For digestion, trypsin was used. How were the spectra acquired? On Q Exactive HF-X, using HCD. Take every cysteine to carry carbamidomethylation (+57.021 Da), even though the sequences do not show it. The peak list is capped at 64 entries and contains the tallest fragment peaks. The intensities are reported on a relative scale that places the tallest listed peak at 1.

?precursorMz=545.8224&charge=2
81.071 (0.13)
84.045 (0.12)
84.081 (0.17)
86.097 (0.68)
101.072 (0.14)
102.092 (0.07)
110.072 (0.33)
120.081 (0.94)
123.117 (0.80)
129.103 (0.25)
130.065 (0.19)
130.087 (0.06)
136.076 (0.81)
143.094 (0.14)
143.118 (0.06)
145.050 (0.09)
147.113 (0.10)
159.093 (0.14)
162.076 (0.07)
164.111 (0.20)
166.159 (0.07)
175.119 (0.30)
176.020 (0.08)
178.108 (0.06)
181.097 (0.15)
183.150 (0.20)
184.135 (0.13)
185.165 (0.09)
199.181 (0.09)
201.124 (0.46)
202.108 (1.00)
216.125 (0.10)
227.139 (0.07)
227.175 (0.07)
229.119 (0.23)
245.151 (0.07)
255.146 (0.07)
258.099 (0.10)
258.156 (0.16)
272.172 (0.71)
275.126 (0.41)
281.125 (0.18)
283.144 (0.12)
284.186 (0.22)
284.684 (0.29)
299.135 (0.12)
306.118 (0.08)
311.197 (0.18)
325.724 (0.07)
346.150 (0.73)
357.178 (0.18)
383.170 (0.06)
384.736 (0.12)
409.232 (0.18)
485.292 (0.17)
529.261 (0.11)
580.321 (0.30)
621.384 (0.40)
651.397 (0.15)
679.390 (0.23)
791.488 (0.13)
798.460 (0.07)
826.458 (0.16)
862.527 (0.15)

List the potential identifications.
DLAGLPHVLR
Probability correct: 99%
Other candidates: none

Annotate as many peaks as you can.
86.097  Imm-L/I
110.072  Imm-H
175.119  y1
201.124  a2
229.119  b2
311.197  y5 2+
357.178  b4
621.384  y5
791.488  y7
862.527  y8

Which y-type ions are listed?
y1, y5, y7 and y8.